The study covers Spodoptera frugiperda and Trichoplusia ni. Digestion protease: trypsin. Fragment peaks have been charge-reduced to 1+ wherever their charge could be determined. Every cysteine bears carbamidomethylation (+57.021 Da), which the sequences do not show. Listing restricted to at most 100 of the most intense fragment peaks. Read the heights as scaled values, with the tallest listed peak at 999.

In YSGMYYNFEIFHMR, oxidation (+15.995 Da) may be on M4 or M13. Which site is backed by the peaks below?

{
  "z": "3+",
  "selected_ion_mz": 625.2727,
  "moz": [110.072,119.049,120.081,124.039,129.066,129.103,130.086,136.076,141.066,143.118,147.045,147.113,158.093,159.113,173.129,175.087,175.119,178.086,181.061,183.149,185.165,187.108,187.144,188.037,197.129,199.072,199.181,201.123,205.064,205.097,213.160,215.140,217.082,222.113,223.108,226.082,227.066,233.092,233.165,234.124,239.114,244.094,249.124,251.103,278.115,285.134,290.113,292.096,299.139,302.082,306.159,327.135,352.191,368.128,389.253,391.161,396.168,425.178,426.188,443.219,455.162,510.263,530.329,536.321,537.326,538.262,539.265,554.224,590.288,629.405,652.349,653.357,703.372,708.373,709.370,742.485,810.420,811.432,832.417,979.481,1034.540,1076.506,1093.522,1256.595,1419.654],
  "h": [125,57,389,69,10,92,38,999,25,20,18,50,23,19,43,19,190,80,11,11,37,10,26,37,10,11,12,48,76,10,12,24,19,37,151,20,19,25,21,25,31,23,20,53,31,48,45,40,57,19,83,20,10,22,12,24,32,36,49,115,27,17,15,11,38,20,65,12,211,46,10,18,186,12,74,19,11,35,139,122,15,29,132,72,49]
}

It sits on M4: YSGM(+15.99)YYNFEIFHMR. Evidence: y4 at 590.288, y5 at 703.372 and y6 at 832.417. Fits M4. Does not fit M13.

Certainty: 0.99
Peak identities:
110.072,Imm-H
120.081,Imm-F
136.076,Imm-Y
158.093,y1-NH3
175.119,y1
205.064,int. GM(+15.99)
222.113,y3^2
223.108,a2
233.092,b2-H2O
251.103,b2
278.115,int. YN
285.134,int. FH
290.113,b3-H2O
292.096,int. SGM(+15.99)
299.139,int. YY-CO
306.159,y2
327.135,int. YY
352.191,y5^2
368.128,int. GM(+15.99)Y
391.161,b4-CH4SO
426.188,y3-NH3
443.219,y3
455.162,b4
538.262,y8-H2O^2
554.224,b5-CH4SO
590.288,y4
703.372,y5
832.417,y6
979.481,y7
1076.506,y8-NH3
1093.522,y8
1256.595,y9
1419.654,y10